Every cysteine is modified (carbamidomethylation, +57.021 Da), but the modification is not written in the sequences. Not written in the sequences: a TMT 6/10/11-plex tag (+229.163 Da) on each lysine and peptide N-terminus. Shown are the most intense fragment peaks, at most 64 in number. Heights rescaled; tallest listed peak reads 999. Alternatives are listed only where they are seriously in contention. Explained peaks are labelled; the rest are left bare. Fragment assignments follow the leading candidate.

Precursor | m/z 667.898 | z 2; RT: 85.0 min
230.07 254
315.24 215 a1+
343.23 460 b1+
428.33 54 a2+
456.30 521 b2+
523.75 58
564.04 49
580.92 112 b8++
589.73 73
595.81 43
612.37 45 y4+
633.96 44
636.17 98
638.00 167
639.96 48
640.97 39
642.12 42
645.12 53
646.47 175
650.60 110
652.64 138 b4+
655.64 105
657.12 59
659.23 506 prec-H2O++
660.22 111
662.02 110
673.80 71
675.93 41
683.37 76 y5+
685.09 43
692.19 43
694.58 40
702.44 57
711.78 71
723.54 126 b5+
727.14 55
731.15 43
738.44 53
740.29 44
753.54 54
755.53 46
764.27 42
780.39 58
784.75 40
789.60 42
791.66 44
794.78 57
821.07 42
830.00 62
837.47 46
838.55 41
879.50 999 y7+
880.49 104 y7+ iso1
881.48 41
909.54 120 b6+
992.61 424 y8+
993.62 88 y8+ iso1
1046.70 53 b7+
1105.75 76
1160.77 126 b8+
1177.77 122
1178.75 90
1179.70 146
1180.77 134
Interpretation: ILPVAWHNR, 0.99
Monoisotopic mass: 1333.7822 Da
Share of listed intensity explained: 55%
Bond coverage: 7 of 8
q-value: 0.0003
From protein: Lactadherin (MFGE8, Q08431)
Position in protein: 369-377
Taxon: Homo sapiens
Measured neutral mass: 1333.781 Da

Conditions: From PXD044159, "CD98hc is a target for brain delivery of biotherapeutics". Source organism: Homo sapiens. Digestion was done with trypsin. Note that the data were acquired on Orbitrap Fusion with CID fragmentation. Expect fragment mass errors of up to 0.5 m/z.